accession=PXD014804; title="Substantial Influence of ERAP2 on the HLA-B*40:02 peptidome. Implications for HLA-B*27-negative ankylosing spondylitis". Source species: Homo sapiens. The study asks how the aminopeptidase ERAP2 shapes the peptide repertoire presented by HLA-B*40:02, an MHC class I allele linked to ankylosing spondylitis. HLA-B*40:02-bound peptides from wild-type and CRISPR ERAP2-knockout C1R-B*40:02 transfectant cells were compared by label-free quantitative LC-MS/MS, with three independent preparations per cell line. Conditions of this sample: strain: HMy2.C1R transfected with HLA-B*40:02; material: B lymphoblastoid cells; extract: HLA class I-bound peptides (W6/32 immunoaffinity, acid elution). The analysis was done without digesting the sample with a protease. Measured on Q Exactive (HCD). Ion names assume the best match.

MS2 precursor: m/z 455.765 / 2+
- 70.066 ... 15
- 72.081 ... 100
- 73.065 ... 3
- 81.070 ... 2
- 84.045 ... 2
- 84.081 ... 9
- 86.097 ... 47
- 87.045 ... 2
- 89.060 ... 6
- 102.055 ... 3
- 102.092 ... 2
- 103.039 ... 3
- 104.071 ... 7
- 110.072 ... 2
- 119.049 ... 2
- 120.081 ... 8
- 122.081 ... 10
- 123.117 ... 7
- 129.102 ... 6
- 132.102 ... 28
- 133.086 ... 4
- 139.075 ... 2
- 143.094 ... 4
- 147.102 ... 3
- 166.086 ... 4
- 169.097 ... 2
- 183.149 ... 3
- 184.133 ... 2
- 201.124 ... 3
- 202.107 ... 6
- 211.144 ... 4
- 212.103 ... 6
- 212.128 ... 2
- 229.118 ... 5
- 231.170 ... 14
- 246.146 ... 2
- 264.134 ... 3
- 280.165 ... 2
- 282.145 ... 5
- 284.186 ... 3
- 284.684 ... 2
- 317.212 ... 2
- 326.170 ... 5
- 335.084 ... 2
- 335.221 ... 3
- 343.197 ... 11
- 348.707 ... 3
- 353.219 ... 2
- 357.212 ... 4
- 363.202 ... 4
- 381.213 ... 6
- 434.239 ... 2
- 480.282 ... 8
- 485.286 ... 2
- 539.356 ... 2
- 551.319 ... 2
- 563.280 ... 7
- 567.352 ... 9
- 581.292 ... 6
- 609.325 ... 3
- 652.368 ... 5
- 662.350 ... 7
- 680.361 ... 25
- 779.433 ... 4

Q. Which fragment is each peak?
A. 132.102 = y1+, 231.170 = y2+, 229.118 = b2+, 581.292 = b6+, 680.361 = b7+, 779.433 = b8+, 282.145 = b3-H2O+, 563.280 = b6-H2O+, 662.350 = b7-H2O+, 201.124 = a2+, 652.368 = a7+, 169.097 = internal AP, 381.213 = internal PPSV, 480.282 = internal PPSVV, 70.066 = immonium P, 72.081 = immonium V, 84.045 = immonium E-H2O, 86.097 = immonium L/I, 102.055 = immonium E

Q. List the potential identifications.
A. VEAPPSVVL - 0.99